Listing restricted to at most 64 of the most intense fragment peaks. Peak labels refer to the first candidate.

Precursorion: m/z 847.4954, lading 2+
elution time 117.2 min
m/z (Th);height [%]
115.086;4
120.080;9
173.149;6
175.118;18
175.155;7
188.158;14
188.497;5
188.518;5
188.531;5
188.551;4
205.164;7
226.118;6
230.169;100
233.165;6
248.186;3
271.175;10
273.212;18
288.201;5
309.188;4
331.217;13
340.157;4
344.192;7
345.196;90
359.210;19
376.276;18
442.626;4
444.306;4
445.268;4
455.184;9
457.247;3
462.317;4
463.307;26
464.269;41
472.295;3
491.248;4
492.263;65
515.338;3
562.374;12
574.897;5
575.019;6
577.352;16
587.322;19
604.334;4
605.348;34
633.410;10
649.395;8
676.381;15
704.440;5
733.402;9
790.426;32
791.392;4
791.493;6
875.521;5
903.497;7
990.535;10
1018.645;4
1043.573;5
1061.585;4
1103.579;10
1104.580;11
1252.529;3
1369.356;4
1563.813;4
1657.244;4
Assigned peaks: 376.28: y1, 463.31: y2, 562.37: y3, 633.41: y4, 704.44: y5, 791.49: y6, 345.20: b1, 492.26: b2, 605.35: b3, 676.38: b4, 733.40: b5, 790.43: b6, 903.50: b7, 990.54: b8, 1061.59: b9, 472.30: y8-H2O^2, 587.32: b3-H2O, 1043.57: b9-H2O, 464.27: a2, 577.35: a3, 875.52: a7, 120.08: F immonium, 230.17: intact tag
Sequences that fit:
1. (+229.16)-DFLAGGISAAVSK(+229.16) (confidence 0.99)
PTMs: a TMT 6/10/11-plex tag on the N-terminus and a TMT 6/10/11-plex tag on K13 | Theoretical neutral mass: 1692.9816 Da | Mass error: -3.2 ppm | Explained intensity: 67% | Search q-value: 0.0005 | Neutral mass: 1692.976 Da

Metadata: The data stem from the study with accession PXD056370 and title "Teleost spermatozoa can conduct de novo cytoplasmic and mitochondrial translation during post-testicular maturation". Sample source (organism): Sparus aurata. Proteins were proteolysed with trypsin. Fragmentation was done with HCD.